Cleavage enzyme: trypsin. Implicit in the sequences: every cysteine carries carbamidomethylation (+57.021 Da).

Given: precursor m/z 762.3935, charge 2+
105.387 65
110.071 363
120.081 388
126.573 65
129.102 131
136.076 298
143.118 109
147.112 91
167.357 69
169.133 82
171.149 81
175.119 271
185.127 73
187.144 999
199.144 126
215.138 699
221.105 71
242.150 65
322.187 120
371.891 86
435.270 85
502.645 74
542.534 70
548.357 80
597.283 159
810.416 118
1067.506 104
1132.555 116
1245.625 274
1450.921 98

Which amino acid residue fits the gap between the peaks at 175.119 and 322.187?
Here the gap is 147.068, a match for phenylalanine (F) with its residue mass of 147.068.

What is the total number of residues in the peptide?
A total of 12 residues.

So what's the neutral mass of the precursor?
1522.772 Da, obtained as 2 × (m/z − 1.00728).

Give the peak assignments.
imm. F 120.081
y1 175.119
a2 187.144
b2 215.138
y2 322.187
y3 435.270
y4 548.357
y6 810.416
y8 1067.506
y9-CH4SO 1132.555

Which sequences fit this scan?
{"TIIEQEM[Oxidation]DLLFR": "99%"}

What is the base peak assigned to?
m/z 187.144 is labelled a2, which refers to the first 2 residues (TI), charge 1+, minus CO.

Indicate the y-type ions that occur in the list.
y1, y2, y3, y4, y6 and y8.